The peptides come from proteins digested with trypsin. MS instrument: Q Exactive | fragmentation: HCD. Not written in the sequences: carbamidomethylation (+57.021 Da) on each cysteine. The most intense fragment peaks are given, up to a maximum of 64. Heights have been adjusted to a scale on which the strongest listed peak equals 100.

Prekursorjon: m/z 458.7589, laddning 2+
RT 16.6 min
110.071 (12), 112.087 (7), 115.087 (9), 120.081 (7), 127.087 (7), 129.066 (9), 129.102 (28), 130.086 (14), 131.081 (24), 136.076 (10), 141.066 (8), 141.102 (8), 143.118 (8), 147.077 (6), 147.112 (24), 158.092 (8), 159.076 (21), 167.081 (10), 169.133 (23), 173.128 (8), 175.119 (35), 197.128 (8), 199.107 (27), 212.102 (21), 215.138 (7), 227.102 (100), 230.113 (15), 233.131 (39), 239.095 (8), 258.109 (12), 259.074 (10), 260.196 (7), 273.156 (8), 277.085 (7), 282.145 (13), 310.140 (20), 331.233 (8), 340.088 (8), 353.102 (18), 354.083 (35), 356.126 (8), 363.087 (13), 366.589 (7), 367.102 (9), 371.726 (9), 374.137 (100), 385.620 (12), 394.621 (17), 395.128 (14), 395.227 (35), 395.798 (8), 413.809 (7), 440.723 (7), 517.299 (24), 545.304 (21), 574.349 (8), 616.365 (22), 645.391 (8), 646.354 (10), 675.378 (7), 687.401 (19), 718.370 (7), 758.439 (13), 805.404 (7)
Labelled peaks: y1 +K = 147.112, y2 +L = 260.196, y3 +A = 331.233, y5 +GE = 517.299, y6 +V = 616.365, y7 +A = 687.401, y8 +A = 758.439, b2 +AS = 159.076, b3 +A = 230.113, y1-18 = 129.102, y1-17 = 130.086, b2-18 = 141.066, b3-18 = 212.102, a2 = 131.081, int(GEA) = 258.109
Likeliest peptide: ASAAVGEALK
Conf.: 0.99
Other possibilities: none
PTMs: none | Theoretical neutral mass: 915.5025 Da | Share of listed intensity explained: 25% | Measured neutral mass: 915.503 Da | Order not fixed by the main ion series: A1-S2, G6-E7